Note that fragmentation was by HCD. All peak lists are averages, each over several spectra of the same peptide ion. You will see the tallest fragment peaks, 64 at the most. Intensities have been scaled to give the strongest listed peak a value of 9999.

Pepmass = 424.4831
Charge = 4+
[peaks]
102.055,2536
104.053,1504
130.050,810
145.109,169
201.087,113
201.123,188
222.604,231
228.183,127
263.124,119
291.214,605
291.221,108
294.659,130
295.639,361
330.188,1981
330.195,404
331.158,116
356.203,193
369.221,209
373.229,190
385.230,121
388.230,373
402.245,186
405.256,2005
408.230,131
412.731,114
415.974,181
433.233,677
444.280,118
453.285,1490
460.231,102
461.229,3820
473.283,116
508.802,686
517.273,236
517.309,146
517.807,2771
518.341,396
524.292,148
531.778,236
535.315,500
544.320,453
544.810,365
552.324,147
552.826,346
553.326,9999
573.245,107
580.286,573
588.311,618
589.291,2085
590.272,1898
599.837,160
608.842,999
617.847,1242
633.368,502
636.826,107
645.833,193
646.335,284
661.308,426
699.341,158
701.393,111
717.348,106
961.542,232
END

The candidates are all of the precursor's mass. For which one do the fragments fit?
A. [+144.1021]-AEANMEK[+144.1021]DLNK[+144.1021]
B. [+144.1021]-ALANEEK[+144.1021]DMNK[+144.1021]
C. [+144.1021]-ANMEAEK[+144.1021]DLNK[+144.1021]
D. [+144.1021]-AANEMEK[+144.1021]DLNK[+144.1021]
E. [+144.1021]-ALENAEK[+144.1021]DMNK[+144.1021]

Select C ([+144.1021]-ANMEAEK[+144.1021]DLNK[+144.1021]). Compare the matched b and y ions: 10 for A, 3 for B, 16 for C, 10 for D and 3 for E.

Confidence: 99%
Peak labels:
y(7)++ 553.326
b(3) 461.229
y(6)++ 517.807
imm. E 102.055
b(8)++ 589.291
y(2) 405.256
b(2) 330.188
b(4) 590.272
imm. M 104.053
y(5)++ 453.285
y(8)++ 617.847
y(8)-H2O++ 608.842
y(6)-H2O++ 508.802
a(3) 433.233
int. AEK[+144.1021]D 588.311
y(1) 291.214
b(8)-H2O++ 580.286
y(4) 633.368
y(7)-H2O++ 544.320
b(5) 661.308
y(3) 518.341
y(2)-NH3 388.230
y(7)-NH3++ 544.810
b(9)++ isotope 646.335
int. EK[+144.1021]D 517.273
b(7)++ 531.778
y(7)+++ 369.221
b(9)++ 645.833
int. EK[+144.1021] 402.245
intact tag 145.109
y(5)-H2O++ 444.280
int. AEK[+144.1021] 473.283
int. EA 201.087
b(4)-NH3 573.245
b(9)-H2O++ 636.826